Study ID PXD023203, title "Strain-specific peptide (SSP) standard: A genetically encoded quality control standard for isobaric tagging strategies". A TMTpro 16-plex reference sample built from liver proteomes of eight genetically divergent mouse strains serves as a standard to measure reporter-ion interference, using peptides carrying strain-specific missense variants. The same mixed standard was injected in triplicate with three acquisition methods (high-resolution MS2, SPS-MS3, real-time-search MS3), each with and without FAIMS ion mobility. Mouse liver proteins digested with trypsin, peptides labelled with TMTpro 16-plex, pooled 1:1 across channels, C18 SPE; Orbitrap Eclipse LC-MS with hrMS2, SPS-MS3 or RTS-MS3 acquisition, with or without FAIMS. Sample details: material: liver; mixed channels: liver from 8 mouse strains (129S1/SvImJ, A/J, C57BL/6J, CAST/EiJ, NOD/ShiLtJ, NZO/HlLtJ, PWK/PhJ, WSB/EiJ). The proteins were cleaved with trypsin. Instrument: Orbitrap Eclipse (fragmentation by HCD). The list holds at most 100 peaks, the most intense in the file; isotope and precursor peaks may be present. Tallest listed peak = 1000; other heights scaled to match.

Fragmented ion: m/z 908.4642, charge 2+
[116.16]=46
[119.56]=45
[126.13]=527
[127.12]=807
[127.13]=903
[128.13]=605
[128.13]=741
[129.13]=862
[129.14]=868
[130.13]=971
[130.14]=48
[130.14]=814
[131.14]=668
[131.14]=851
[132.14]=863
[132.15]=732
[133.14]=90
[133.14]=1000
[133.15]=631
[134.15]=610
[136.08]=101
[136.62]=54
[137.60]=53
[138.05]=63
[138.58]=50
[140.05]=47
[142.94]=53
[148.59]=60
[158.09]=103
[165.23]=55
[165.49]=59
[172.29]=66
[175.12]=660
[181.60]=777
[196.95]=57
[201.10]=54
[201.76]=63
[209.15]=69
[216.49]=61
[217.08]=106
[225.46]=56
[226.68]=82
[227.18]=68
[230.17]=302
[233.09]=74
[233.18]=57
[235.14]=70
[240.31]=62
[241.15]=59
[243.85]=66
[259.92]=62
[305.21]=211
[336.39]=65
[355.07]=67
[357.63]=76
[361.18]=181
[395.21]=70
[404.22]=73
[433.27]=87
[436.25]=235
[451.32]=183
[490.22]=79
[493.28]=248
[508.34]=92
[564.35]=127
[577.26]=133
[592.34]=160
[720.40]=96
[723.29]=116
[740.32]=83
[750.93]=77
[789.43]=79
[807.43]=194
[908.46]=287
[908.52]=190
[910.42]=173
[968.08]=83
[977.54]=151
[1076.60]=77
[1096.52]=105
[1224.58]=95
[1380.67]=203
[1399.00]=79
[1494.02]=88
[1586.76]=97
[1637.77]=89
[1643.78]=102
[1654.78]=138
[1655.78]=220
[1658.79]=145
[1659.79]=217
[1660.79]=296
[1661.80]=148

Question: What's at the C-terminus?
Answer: R = arginine.

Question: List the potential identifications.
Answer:
1. (+304.21)-MGVQSVAVYSEADR, 99%

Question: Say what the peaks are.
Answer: {"133.14": "tag reporter", "130.13": "tag reporter", "127.13": "tag reporter", "129.14": "tag reporter", "132.14": "tag reporter", "129.13": "tag reporter", "131.14": "tag reporter", "130.14": "tag reporter", "127.12": "tag reporter", "128.13": "tag reporter", "132.15": "tag reporter", "131.14": "tag reporter", "175.12": "y1+", "133.15": "tag reporter", "134.15": "tag reporter", "128.13": "tag reporter", "126.13": "tag reporter", "908.46": "parent++", "493.28": "b2+", "436.25": "b1+", "305.21": "tag ion", "1380.67": "y13+", "807.43": "b5+", "361.18": "y3+", "910.42": "y8+", "592.34": "b3+", "977.54": "b7+", "577.26": "y5+", "564.35": "a3+", "723.29": "y6-NH3+", "1096.52": "y10+", "158.09": "y1-NH3+", "136.08": "immonium Y", "720.40": "b4+", "1224.58": "y11+", "133.14": "tag reporter", "740.32": "y6+", "490.22": "y4+", "789.43": "b5-H2O+", "1076.60": "b8+", "130.14": "tag reporter"}

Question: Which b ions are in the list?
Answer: b1, b2, b3, b4, b5, b7 and b8.

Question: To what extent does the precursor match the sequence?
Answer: Calculated m/z: 908.4651; error: -1.0 ppm.